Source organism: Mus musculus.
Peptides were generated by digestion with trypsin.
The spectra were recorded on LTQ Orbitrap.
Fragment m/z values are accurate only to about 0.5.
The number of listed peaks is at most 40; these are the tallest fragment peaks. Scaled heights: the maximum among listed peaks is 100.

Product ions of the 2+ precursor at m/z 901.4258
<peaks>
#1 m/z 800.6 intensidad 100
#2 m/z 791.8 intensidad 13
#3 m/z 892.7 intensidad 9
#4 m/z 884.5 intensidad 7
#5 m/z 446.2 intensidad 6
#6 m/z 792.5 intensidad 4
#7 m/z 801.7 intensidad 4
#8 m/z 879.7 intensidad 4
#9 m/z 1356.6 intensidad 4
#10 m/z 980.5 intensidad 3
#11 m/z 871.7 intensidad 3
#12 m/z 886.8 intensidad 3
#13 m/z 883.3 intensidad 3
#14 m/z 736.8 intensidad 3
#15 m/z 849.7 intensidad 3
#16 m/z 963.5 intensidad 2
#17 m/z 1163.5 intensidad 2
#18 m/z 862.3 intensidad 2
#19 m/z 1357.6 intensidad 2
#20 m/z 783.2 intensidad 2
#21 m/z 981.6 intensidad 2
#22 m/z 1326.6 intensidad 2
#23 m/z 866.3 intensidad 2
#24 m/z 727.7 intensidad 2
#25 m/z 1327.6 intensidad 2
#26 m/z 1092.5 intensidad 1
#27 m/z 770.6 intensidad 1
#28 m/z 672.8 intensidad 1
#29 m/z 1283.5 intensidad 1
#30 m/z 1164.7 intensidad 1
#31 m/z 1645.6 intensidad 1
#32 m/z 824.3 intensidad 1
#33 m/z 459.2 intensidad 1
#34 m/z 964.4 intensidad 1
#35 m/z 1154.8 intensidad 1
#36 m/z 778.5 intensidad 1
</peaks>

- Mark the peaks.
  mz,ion
446.2,y4
980.5,y8
736.8,y12^2
800.6,y13^2 +K
459.2,b4
1356.6,b11
963.5,y8-NH3
1163.5,y10-NH3
791.8,y13-H2O^2 or y13-NH3^2
892.7,parent-H2O^2
964.4,y8-NH3 isotope
981.6,y8 isotope
1164.7,y10-NH3 isotope
1357.6,b11 isotope

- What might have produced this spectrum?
  SDKQYAENYTRPSSR (99%)

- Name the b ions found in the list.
  b4 and b11.

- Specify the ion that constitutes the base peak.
  It is y13^2 at m/z 800.6: the last 13 residues (KQYAENYTRPSSR), charge 2+.

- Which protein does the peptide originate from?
  Leucine-rich repeat flightless-interacting protein 2 (Lrrfip2, Q91WK0), residues 79 to 93.

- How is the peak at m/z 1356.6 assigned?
  That peak, m/z 1356.6, is b11: the first 11 residues (SDKQYAENYTR), charge 1+.